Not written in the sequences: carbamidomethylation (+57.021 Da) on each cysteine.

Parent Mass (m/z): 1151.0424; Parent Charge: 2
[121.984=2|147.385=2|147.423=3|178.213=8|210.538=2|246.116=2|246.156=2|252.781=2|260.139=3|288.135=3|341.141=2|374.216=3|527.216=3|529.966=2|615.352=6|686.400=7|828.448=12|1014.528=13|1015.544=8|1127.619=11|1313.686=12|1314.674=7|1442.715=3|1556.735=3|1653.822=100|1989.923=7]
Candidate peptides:
1. TWGSSEPGGEGELGEAAAAAVQAR 0.90
Theoretical neutral mass: 2300.0669 Da; Error: +1.4 ppm; Neutral mass: 2300.070 Da; Order taken from the database: T1-W2, G3-E6, P7-G9, G11-E12, G14-A17, A19-V21, A23-R24
Fragment annotation: y2 = 246.156, y3 = 374.216, y6 = 615.352, y7 = 686.400, y11 = 1014.528, y12 = 1127.619, y14 = 1313.686, y15 = 1442.715, y18 = 1653.822, b2 = 288.135, a2 = 260.139

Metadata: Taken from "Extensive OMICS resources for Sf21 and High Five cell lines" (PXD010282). The study's record names Spodoptera frugiperda and Trichoplusia ni. Conditions of this sample: strain: High Five; material: cells; extract: tryptic peptides, high pH reversed-phase prefractionated; method: MaxQuant Andromeda peak list, HCD FTMS. For digestion, trypsin was used. These are deconvoluted peaks, so an ion of higher charge, the precursor included, can appear at its 1+ m/z.